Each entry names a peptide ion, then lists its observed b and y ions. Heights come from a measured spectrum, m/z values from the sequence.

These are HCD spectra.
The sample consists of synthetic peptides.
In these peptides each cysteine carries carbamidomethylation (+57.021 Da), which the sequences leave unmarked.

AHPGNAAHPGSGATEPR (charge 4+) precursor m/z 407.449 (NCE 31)
```text
136.589, 4 "y2++"
175.119, 30 "y1"
209.103, 98 "b2"
239.114, 1 "b5++"
251.635, 2 "y4++"
272.172, 100 "y2"
274.632, 2 "b6++"
306.156, 1 "b3"
352.165, 1 "b12+++"
363.178, 1 "b4"
378.680, 1 "b8++"
401.214, 11 "y3"
427.207, 9 "b9++"
436.217, 2 "y9++"
477.220, 2 "b5"
502.262, 19 "y4"
527.744, 6 "b12++"
548.258, 27 "b6"
563.263, 2 "b13++"
573.299, 1 "y5"
619.295, 4 "b7"
756.354, 16 "b8"
774.374, 1 "y8"
853.406, 15 "b9"
871.427, 3 "y9"
```

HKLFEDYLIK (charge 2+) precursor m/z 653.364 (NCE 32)
```text
147.113, 63 "y1"
260.197, 43 "y2"
266.161, 77 "b2"
373.281, 13 "y3"
379.245, 22 "b3"
385.695, 4 "b6++"
467.227, 16 "b7++"
523.769, 20 "b8++"
526.314, 6 "b4"
536.344, 29 "y4"
580.311, 2 "b9++"
584.834, 24 "y9++"
651.371, 9 "y5"
655.356, 7 "b5"
770.383, 17 "b6"
780.414, 13 "y6"
927.482, 38 "y7"
933.446, 29 "b7"
1040.566, 100 "y8"
1046.531, 46 "b8"
1159.615, 18 "b9"
1168.661, 24 "y9"
```

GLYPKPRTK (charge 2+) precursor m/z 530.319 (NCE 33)
```text
147.113, 2 "y1"
171.113, 7 "b2"
315.208, 2 "y5++"
334.176, 3 "b3"
363.735, 31 "y6++"
404.262, 1 "y3"
445.266, 23 "y7++"
501.314, 29 "y4"
501.808, 1 "y8++"
629.409, 7 "y5"
726.462, 100 "y6"
889.525, 10 "y7"
```

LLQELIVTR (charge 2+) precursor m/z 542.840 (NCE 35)
```text
175.119, 100 "y1"
227.175, 86 "b2"
276.167, 16 "y2"
355.234, 20 "b3"
375.235, 56 "y3"
484.277, 18 "b4"
488.319, 40 "y4"
601.403, 41 "y5"
730.446, 56 "y6"
858.504, 97 "y7"
```

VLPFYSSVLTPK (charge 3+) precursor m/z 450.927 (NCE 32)
```text
147.113, 15 "y1"
213.160, 100 "b2"
244.166, 67 "y2"
310.213, 12 "b3"
345.213, 9 "y3"
457.281, 13 "b4"
458.297, 9 "y4"
521.284, 3 "y9++"
557.366, 3 "y5"
569.811, 2 "y10++"
620.344, 9 "b5"
644.398, 5 "y6"
731.430, 6 "y7"
794.408, 3 "b7"
894.493, 6 "y8"
1041.562, 3 "y9"
```

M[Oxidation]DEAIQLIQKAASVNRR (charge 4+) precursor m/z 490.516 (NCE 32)
```text
175.119, 19 "y1"
263.070, 19 "b2"
331.220, 2 "y2"
351.704, 4 "y6++"
381.563, 6 "y10+++"
387.222, 27 "y7++"
392.112, 8 "b3"
451.270, 31 "y8++"
461.944, 9 "y12+++"
463.149, 12 "b4"
499.639, 13 "y13+++"
515.299, 100 "y9++"
523.318, 15 "y14+++"
571.841, 70 "y10++"
576.233, 3 "b5"
604.674, 6 "y16+++"
628.383, 70 "y11++"
631.363, 2 "y5"
692.413, 67 "y12++"
748.955, 16 "y13++"
773.438, 4 "y7"
```

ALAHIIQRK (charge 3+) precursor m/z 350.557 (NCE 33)
```text
147.113, 3 "y1"
185.128, 9 "b2"
272.682, 1 "y4++"
303.214, 8 "y2"
329.224, 2 "y5++"
393.224, 3 "b4"
397.753, 49 "y6++"
431.272, 22 "y3"
433.272, 19 "y7++"
489.814, 4 "y8++"
544.357, 86 "y4"
657.441, 100 "y5"
794.500, 7 "y6"
865.537, 2 "y7"
```

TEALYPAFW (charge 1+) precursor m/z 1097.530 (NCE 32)
```text
205.097, 28 "y1"
231.098, 29 "b2"
302.135, 100 "b3"
352.166, 91 "y2"
415.219, 23 "b4"
423.203, 5 "y3"
520.255, 67 "y4"
578.282, 3 "b5"
675.335, 1 "b6"
683.319, 13 "y5"
746.372, 1 "b7"
```

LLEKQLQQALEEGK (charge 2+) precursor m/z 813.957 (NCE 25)
```text
147.113, 11 "y1"
204.134, 66 "y2"
227.175, 28 "b2"
333.177, 44 "y3"
356.218, 28 "b3"
462.219, 49 "y4"
484.313, 26 "b4"
526.809, 10 "b9++"
575.304, 25 "y5"
583.351, 4 "b10++"
612.372, 33 "b5"
636.351, 79 "y11++"
646.341, 31 "y6"
647.872, 6 "b11++"
700.873, 100 "y12++"
712.393, 7 "b12++"
725.456, 38 "b6"
757.415, 25 "y13++"
774.399, 31 "y7"
853.514, 26 "b7"
902.458, 44 "y8"
981.573, 18 "b8"
1015.542, 53 "y9"
1052.610, 22 "b9"
1143.600, 68 "y10"
1165.694, 28 "b10"
1271.695, 15 "y11"
1294.737, 30 "b11"
1400.738, 15 "y12"
1423.779, 35 "b12"
1480.801, 6 "b13"
```

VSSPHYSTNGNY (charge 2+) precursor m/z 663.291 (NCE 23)
```text
182.081, 70 "y1"
187.108, 45 "b2"
274.140, 4 "b3"
296.124, 39 "y2"
353.146, 18 "y3"
467.188, 7 "y4"
487.222, 9 "b9++"
508.251, 20 "b5"
515.733, 17 "b10++"
526.725, 5 "y9++"
568.236, 11 "y5"
570.241, 16 "y10++"
572.755, 100 "b11++"
613.757, 18 "y11++"
655.268, 88 "y6"
671.315, 39 "b6"
758.347, 19 "b7"
818.332, 10 "y7"
859.394, 17 "b8"
955.390, 13 "y8"
973.437, 42 "b9"
1030.459, 66 "b10"
1052.443, 25 "y9"
1139.475, 31 "y10"
1144.502, 59 "b11"
1226.507, 16 "y11"
```

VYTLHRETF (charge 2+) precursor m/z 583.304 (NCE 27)
```text
166.086, 7 "y1"
263.139, 32 "b2"
267.134, 4 "y2"
345.172, 8 "y5++"
364.187, 21 "b3"
401.714, 7 "y6++"
450.240, 7 "b7++"
452.238, 45 "y7++"
500.764, 18 "b8++"
533.769, 43 "y8++"
552.278, 18 "y4"
614.330, 6 "b5"
689.337, 52 "y5"
770.431, 3 "b6"
802.421, 34 "y6"
899.473, 4 "b7"
903.468, 100 "y7"
1066.532, 11 "y8"
```

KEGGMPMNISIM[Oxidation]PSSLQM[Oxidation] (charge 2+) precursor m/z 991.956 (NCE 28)
```text
166.053, 13 "y1"
258.145, 2 "b2"
294.112, 46 "y2"
407.196, 14 "y3"
494.228, 12 "y4"
503.228, 29 "b5"
581.260, 4 "y5"
600.281, 1 "b6"
653.304, 5 "b12++"
678.313, 100 "y6"
701.830, 1 "b13++"
731.321, 5 "b7"
745.346, 4 "b14++"
788.862, 2 "b15++"
825.348, 11 "y7"
845.364, 6 "b8"
909.433, 4 "b17++"
958.448, 21 "b9"
1025.464, 5 "y9"
1045.480, 4 "b10"
1138.548, 1 "y10"
1158.565, 14 "b11"
1305.600, 36 "b12"
1402.653, 1 "b13"
1480.684, 2 "y13"
1489.685, 2 "b14"
```

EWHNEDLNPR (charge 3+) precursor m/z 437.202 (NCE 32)
```text
136.589, 8 "y2++"
175.119, 39 "y1"
272.172, 100 "y2"
386.215, 55 "y3"
453.188, 2 "b3"
497.739, 2 "y8++"
499.299, 29 "y4"
567.231, 2 "b4"
614.326, 13 "y5"
696.274, 2 "b5"
811.301, 8 "b6"
857.411, 5 "y7"
```

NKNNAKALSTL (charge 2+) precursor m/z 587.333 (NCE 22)
```text
132.102, 5 "y1"
233.150, 45 "y2"
243.145, 58 "b2"
320.182, 34 "y3"
357.188, 16 "b3"
371.204, 2 "b7++"
427.746, 16 "b8++"
433.266, 8 "y4"
471.262, 25 "b9++"
521.786, 100 "b10++"
530.311, 36 "y10++"
542.268, 22 "b5"
632.398, 18 "y6"
670.363, 23 "b6"
703.435, 14 "y7"
741.400, 13 "b7"
817.478, 21 "y8"
854.484, 43 "b8"
931.521, 80 "y9"
941.516, 25 "b9"
1042.564, 3 "b10"
```